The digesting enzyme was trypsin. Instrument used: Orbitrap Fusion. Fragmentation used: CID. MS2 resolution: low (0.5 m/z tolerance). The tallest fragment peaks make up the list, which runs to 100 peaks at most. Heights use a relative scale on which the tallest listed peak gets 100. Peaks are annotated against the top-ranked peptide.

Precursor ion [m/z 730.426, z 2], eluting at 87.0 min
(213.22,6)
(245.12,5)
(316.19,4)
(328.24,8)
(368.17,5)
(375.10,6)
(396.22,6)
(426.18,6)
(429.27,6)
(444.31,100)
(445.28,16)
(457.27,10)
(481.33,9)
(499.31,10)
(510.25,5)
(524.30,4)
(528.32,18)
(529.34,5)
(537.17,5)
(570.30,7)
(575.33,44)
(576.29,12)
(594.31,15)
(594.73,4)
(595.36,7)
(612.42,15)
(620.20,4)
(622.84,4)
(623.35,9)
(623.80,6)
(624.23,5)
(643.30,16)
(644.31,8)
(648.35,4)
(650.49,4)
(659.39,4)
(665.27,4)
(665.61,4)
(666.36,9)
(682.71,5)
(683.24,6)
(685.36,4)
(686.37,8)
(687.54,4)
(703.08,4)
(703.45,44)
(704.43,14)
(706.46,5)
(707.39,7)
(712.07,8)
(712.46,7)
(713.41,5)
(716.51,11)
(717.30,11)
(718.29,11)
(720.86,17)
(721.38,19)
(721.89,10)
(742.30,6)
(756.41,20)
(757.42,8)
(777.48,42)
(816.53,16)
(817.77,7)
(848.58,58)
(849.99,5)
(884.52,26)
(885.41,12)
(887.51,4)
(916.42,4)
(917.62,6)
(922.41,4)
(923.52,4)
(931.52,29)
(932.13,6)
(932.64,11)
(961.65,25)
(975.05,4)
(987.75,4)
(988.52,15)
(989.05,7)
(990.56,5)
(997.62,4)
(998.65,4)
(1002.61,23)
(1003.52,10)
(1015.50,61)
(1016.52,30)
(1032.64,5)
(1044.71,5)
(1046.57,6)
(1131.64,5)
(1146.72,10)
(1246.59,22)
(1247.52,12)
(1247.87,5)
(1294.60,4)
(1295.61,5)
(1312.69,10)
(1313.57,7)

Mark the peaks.
y5	623.35
y7 +PG	777.48
y8 +A	848.58
y9 +I	961.65
y10 +A	1032.64
y11 +N	1146.72
b5	499.31
b6 +I	612.42
b6-H2O	594.31
b7-NH3	666.36
b5-H2O or y9++	481.33
precursor-H2O++	721.38

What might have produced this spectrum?
ITVNAIAPGYVLTK, probability 0.98

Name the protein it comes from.
Uncharacterized protein (AB1Y20_010682, A0AB34IRQ9), residues 208 to 221.

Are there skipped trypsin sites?
It has none.